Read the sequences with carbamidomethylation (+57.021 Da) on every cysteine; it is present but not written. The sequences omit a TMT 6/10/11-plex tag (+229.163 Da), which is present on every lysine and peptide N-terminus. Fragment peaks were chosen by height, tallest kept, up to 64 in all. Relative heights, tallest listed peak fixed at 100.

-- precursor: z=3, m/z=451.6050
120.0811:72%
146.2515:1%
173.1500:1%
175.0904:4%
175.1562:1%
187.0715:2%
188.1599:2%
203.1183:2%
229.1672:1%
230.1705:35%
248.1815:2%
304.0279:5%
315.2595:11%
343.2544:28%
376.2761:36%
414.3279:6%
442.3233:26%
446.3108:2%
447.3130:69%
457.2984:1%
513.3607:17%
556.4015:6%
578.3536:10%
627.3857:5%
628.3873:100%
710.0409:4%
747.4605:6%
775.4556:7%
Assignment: LVADFMAK
ID confidence: high, 99%
Formula: C57[13C]8H107N11[15N]2O15S
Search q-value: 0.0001
Protein: Alcohol dehydrogenase 1 (Adh1, P00329)
Position in protein: 332-339
Precursor neutral mass: 1351.793 Da
Order taken from the database: none
Fragment ions: 376.2761 -> y1 +K; 447.3130 -> y2 +A; 578.3536 -> y3 +M; 343.2544 -> b1 +L; 442.3233 -> b2 +V; 513.3607 -> b3 +A; 628.3873 -> b4 +D; 775.4556 -> b5 +F; 315.2595 -> a1; 414.3279 -> a2; 747.4605 -> a5; 187.0715 -> internal AD; 120.0811 -> Imm-F; 230.1705 -> cleaved tag

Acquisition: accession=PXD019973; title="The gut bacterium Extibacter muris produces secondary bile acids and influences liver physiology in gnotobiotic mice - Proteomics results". The biological source of the sample is Mus musculus. The sample: material: liver. Digestion was done with trypsin. The instrument in this experiment was Q Exactive HF.